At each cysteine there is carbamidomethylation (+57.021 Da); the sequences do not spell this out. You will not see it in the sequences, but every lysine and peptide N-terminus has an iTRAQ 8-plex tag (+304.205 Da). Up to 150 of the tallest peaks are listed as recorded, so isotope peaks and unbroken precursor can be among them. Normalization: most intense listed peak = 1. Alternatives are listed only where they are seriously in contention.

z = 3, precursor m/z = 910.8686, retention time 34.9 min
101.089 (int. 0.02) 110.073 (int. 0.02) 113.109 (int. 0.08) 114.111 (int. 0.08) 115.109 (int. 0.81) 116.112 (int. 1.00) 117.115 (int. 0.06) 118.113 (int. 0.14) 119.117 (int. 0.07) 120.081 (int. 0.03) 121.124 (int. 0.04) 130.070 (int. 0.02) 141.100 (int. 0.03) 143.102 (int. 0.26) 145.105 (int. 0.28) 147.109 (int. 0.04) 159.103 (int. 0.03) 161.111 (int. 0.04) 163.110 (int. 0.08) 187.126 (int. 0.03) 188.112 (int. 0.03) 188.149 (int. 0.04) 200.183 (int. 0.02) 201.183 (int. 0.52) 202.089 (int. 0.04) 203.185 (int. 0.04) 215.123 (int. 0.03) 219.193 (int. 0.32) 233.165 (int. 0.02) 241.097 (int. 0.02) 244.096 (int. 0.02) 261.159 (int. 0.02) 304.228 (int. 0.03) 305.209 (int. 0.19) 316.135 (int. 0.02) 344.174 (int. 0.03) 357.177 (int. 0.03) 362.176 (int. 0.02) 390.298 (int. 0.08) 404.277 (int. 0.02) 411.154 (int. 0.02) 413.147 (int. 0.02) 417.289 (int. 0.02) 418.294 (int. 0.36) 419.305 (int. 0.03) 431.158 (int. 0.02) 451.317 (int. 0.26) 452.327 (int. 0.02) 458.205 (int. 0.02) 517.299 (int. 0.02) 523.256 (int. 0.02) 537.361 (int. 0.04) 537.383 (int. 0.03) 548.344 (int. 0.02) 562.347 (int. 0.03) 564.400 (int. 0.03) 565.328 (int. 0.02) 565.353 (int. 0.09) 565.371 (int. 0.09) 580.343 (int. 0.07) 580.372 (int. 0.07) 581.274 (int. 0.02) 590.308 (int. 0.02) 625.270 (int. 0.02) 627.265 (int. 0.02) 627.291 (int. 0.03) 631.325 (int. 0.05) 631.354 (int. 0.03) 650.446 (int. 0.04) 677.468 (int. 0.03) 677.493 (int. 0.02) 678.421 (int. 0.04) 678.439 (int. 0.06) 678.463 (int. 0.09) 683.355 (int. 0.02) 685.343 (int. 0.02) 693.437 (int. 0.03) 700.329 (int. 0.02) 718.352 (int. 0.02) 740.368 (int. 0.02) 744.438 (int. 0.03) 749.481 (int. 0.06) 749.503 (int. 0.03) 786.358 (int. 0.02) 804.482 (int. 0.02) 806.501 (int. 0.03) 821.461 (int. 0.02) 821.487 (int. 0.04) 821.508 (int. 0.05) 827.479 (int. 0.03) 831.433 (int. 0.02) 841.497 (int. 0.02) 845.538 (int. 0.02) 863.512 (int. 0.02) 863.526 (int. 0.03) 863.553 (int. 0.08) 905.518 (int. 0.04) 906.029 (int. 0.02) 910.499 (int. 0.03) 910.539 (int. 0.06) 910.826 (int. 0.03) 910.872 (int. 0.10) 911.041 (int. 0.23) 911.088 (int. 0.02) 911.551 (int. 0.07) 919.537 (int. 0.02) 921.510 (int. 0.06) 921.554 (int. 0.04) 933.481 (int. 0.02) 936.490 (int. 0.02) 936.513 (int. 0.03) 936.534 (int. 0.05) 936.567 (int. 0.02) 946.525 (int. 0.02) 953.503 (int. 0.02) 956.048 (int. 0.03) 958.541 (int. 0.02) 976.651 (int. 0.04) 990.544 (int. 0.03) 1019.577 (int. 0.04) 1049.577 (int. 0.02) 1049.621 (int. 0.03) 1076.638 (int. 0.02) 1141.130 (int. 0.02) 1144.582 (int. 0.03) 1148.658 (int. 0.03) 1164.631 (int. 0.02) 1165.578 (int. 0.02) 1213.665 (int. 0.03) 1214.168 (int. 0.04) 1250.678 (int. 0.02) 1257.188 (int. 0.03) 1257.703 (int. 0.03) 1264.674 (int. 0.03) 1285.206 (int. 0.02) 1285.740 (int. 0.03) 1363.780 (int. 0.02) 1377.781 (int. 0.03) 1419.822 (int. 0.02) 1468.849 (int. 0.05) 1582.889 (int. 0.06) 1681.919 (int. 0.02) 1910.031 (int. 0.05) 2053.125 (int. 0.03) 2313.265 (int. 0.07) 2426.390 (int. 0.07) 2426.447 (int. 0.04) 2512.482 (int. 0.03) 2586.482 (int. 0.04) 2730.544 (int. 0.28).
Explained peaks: 451.32 (y1+ +K), 580.37 (y2+ +E), 693.44 (y3+ +I), 821.51 (y4+ +Q), 936.53 (y5+ +D), 1049.62 (y6+ +I), 905.52 (y10++), 2053.13 (y13+ +AGD), 2313.27 (y15+ +FL), 418.29 (b1+ +I), 565.37 (b2+ +F), 678.44 (b3+ +L), 749.48 (b4+ +A), 806.50 (b5+ +G), 1468.85 (b8+ +DKD), 1582.89 (b9+ +N), 841.50 (b10++ +V), 1019.58 (b13++ +IDQ), 562.35 (y2-H2O+), 804.48 (y4-NH3+), 1148.66 (y15-NH3++), 946.53 (b12-H2O++), 390.30 (a1+), 537.36 (a2+), 650.45 (a3+), 357.18 (internal IDQ), 305.21 (cleaved tag), 113.11 (reporter), 114.11 (reporter), 115.11 (reporter), 116.11 (reporter), 117.12 (reporter), 118.11 (reporter), 119.12 (reporter)
Possible sequences:
  IFLAGDKDNVIDQIEK, very strong
PTMs: only the fixed ones | Formula: C102[13C]21H204N29[15N]3O36 | Explained intensity: 43% | Bonds covered: 14 of 15 | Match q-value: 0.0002 | Neutral mass: 2729.584 Da

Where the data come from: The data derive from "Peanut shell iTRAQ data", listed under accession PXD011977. The material is from Arachis hypogaea. Enzymatic digestion was performed using trypsin. Acquisition was done on TripleTOF 5600.